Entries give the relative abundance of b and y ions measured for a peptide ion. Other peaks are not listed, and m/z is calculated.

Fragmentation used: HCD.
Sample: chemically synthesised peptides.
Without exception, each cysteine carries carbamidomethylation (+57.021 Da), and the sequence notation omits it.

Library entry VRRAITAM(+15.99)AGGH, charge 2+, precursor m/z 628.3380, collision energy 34
mz:156.077 intensity:100 ion:y1
mz:213.098 intensity:35 ion:y2
mz:256.177 intensity:6 ion:b2
mz:270.120 intensity:29 ion:y3
mz:341.157 intensity:23 ion:y4
mz:412.278 intensity:8 ion:b3
mz:458.263 intensity:4 ion:b8 2+
mz:483.315 intensity:4 ion:b4
mz:488.192 intensity:4 ion:y5
mz:493.782 intensity:3 ion:b9 2+
mz:550.803 intensity:21 ion:b11 2+
mz:1000.499 intensity:5 ion:y10

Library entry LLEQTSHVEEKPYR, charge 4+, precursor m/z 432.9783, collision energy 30
mz:175.119 intensity:14 ion:y1
mz:218.121 intensity:19 ion:y3 2+
mz:227.175 intensity:20 ion:b2
mz:282.169 intensity:4 ion:y4 2+
mz:338.182 intensity:12 ion:y2
mz:346.690 intensity:11 ion:y5 2+
mz:353.186 intensity:5 ion:y8 3+
mz:356.218 intensity:1 ion:b3
mz:382.196 intensity:3 ion:y9 3+
mz:411.211 intensity:6 ion:y6 2+
mz:415.879 intensity:9 ion:y10 3+
mz:435.235 intensity:100 ion:y3
mz:458.565 intensity:4 ion:y11 3+
mz:460.745 intensity:15 ion:y7 2+
mz:501.579 intensity:7 ion:y12 3+
mz:529.275 intensity:46 ion:y8 2+
mz:539.274 intensity:12 ion:y13 3+
mz:563.330 intensity:16 ion:y4
mz:572.791 intensity:45 ion:y9 2+
mz:623.315 intensity:82 ion:y10 2+
mz:687.344 intensity:38 ion:y11 2+
mz:692.373 intensity:14 ion:y5
mz:751.865 intensity:33 ion:y12 2+
mz:821.415 intensity:26 ion:y6
mz:920.484 intensity:16 ion:y7
mz:1057.542 intensity:3 ion:y8
mz:1144.575 intensity:3 ion:y9

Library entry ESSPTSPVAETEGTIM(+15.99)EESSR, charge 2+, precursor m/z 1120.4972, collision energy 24
mz:175.119 intensity:3 ion:y1
mz:262.151 intensity:3 ion:y2
mz:349.183 intensity:12 ion:y3
mz:478.226 intensity:3 ion:y4
mz:502.214 intensity:3 ion:b5
mz:589.246 intensity:14 ion:b6
mz:607.268 intensity:8 ion:y5
mz:754.304 intensity:18 ion:y6
mz:785.368 intensity:9 ion:b8
mz:826.378 intensity:23 ion:y15 2+
mz:856.405 intensity:8 ion:b9
mz:867.388 intensity:9 ion:y7
mz:869.894 intensity:15 ion:y16 2+
mz:968.435 intensity:3 ion:y8
mz:968.944 intensity:100 ion:y18 2+
mz:985.447 intensity:9 ion:b10
mz:1012.460 intensity:40 ion:y19 2+
mz:1025.457 intensity:27 ion:y9
mz:1086.495 intensity:6 ion:b11
mz:1154.499 intensity:13 ion:y10
mz:1215.538 intensity:6 ion:b12
mz:1255.547 intensity:32 ion:y11
mz:1384.590 intensity:22 ion:y12
mz:1455.627 intensity:38 ion:y13
mz:1486.691 intensity:3 ion:b15
mz:1554.695 intensity:3 ion:y14
mz:1633.726 intensity:3 ion:b16
mz:1651.748 intensity:56 ion:y15
mz:1738.780 intensity:9 ion:y16

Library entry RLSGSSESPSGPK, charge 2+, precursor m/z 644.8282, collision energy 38
mz:147.113 intensity:24 ion:y1
mz:244.166 intensity:100 ion:y2
mz:270.192 intensity:8 ion:b2
mz:301.187 intensity:84 ion:y3
mz:388.219 intensity:17 ion:y4
mz:485.272 intensity:55 ion:y5
mz:572.304 intensity:29 ion:y6
mz:588.310 intensity:11 ion:b6
mz:717.353 intensity:50 ion:b7
mz:804.385 intensity:76 ion:b8
mz:988.469 intensity:25 ion:b10
mz:1019.464 intensity:9 ion:y11
mz:1045.491 intensity:82 ion:b11

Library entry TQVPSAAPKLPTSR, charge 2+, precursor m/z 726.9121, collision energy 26
mz:175.119 intensity:2 ion:y1
mz:230.114 intensity:48 ion:b2
mz:329.182 intensity:22 ion:b3
mz:426.235 intensity:1 ion:b4
mz:460.251 intensity:8 ion:y4
mz:562.825 intensity:100 ion:y11 2+
mz:573.336 intensity:2 ion:y5
mz:584.304 intensity:1 ion:b6
mz:612.359 intensity:25 ion:y12 2+
mz:655.341 intensity:5 ion:b7
mz:676.388 intensity:2 ion:y13 2+
mz:798.483 intensity:22 ion:y7
mz:869.520 intensity:8 ion:y8
mz:940.557 intensity:2 ion:y9
mz:993.573 intensity:4 ion:b10
mz:1027.589 intensity:4 ion:y10
mz:1124.642 intensity:66 ion:y11
mz:1223.711 intensity:6 ion:y12

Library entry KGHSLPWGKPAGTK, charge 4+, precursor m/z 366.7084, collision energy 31
mz:147.113 intensity:14 ion:y1
mz:162.095 intensity:3 ion:b3 2+
mz:186.124 intensity:18 ion:b2
mz:201.127 intensity:1 ion:y6 3+
mz:205.611 intensity:6 ion:b4 2+
mz:237.140 intensity:23 ion:y5 2+
mz:248.160 intensity:41 ion:y2
mz:262.153 intensity:8 ion:b5 2+
mz:305.182 intensity:24 ion:y3
mz:310.679 intensity:2 ion:b6 2+
mz:314.512 intensity:33 ion:y9 3+
mz:323.183 intensity:13 ion:b3
mz:329.698 intensity:4 ion:y7 2+
mz:376.219 intensity:23 ion:y4
mz:403.719 intensity:2 ion:b7 2+
mz:410.215 intensity:24 ion:b4
mz:422.737 intensity:22 ion:y8 2+
mz:432.230 intensity:2 ion:b8 2+
mz:471.264 intensity:29 ion:y9 2+
mz:473.272 intensity:100 ion:y5
mz:523.299 intensity:14 ion:b5
mz:580.322 intensity:2 ion:b11 2+
mz:601.367 intensity:6 ion:y6
mz:658.388 intensity:54 ion:y7
mz:844.468 intensity:33 ion:y8
mz:863.452 intensity:1 ion:b8

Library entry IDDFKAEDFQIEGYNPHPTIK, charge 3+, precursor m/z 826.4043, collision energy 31
mz:147.113 intensity:19 ion:y1
mz:229.118 intensity:28 ion:b2
mz:260.197 intensity:13 ion:y2
mz:298.182 intensity:5 ion:y5 2+
mz:344.145 intensity:32 ion:b3
mz:346.708 intensity:7 ion:y6 2+
mz:361.245 intensity:8 ion:y3
mz:403.730 intensity:4 ion:y7 2+
mz:458.297 intensity:100 ion:y4
mz:467.711 intensity:4 ion:b8 2+
mz:491.214 intensity:11 ion:b4
mz:513.772 intensity:6 ion:y9 2+
mz:541.245 intensity:17 ion:b9 2+
mz:578.293 intensity:3 ion:y10 2+
mz:595.356 intensity:18 ion:y5
mz:605.275 intensity:15 ion:b10 2+
mz:619.309 intensity:8 ion:b5
mz:661.817 intensity:3 ion:b11 2+
mz:690.346 intensity:17 ion:b6
mz:692.409 intensity:69 ion:y6
mz:806.452 intensity:22 ion:y7
mz:819.388 intensity:17 ion:b7
mz:894.434 intensity:5 ion:y15 2+
mz:934.415 intensity:34 ion:b8
mz:969.515 intensity:17 ion:y8
mz:994.000 intensity:2 ion:y17 2+
mz:1026.537 intensity:76 ion:y9
mz:1067.534 intensity:4 ion:y18 2+
mz:1081.484 intensity:27 ion:b9
mz:1125.047 intensity:2 ion:y19 2+
mz:1155.579 intensity:65 ion:y10
mz:1166.050 intensity:2 ion:b20 2+
mz:1182.561 intensity:5 ion:y20 2+
mz:1209.542 intensity:38 ion:b10
mz:1268.663 intensity:25 ion:y11
mz:1322.626 intensity:7 ion:b11
mz:1396.722 intensity:2 ion:y12
mz:1671.754 intensity:3 ion:b14

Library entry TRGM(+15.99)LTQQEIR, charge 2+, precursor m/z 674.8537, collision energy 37
mz:175.119 intensity:61 ion:y1
mz:258.156 intensity:16 ion:b2
mz:288.203 intensity:100 ion:y2
mz:417.246 intensity:8 ion:y3
mz:462.213 intensity:2 ion:b4
mz:466.735 intensity:3 ion:b8 2+
mz:531.256 intensity:2 ion:b9 2+
mz:545.304 intensity:10 ion:y4
mz:575.297 intensity:4 ion:b5
mz:673.363 intensity:30 ion:y5
mz:676.345 intensity:3 ion:b6
mz:774.410 intensity:32 ion:y6
mz:804.403 intensity:4 ion:b7
mz:887.495 intensity:21 ion:y7
mz:932.462 intensity:2 ion:b8
mz:1061.504 intensity:9 ion:b9
mz:1091.551 intensity:4 ion:y9

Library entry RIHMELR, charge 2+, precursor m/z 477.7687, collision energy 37
mz:175.119 intensity:99 ion:y1
mz:270.192 intensity:7 ion:b2
mz:288.203 intensity:100 ion:y2
mz:334.171 intensity:18 ion:b5 2+
mz:343.176 intensity:13 ion:y5 2+
mz:407.251 intensity:14 ion:b3
mz:417.246 intensity:6 ion:y3
mz:548.286 intensity:20 ion:y4
mz:667.334 intensity:57 ion:b5
mz:685.345 intensity:34 ion:y5
mz:798.429 intensity:19 ion:y6

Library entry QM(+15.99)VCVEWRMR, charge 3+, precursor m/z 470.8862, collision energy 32
mz:175.119 intensity:23 ion:y1
mz:276.101 intensity:3 ion:b2
mz:306.159 intensity:2 ion:y2
mz:324.674 intensity:44 ion:y4 2+
mz:389.195 intensity:8 ion:y5 2+
mz:438.729 intensity:26 ion:y6 2+
mz:462.261 intensity:7 ion:y3
mz:518.744 intensity:86 ion:y7 2+
mz:568.279 intensity:100 ion:y8 2+
mz:641.796 intensity:4 ion:y9 2+
mz:648.340 intensity:3 ion:y4

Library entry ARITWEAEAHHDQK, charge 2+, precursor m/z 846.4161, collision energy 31
mz:228.146 intensity:9 ion:b2
mz:275.171 intensity:25 ion:y2
mz:390.198 intensity:18 ion:y3
mz:527.257 intensity:52 ion:y4
mz:583.291 intensity:14 ion:b10 2+
mz:651.821 intensity:22 ion:b11 2+
mz:664.316 intensity:20 ion:y5
mz:709.334 intensity:100 ion:b12 2+
mz:735.353 intensity:14 ion:y6
mz:757.399 intensity:18 ion:b6
mz:773.363 intensity:45 ion:b13 2+
mz:957.479 intensity:34 ion:b8
mz:1028.516 intensity:28 ion:b9
mz:1165.575 intensity:78 ion:b10
mz:1302.634 intensity:14 ion:b11
mz:1417.661 intensity:32 ion:b12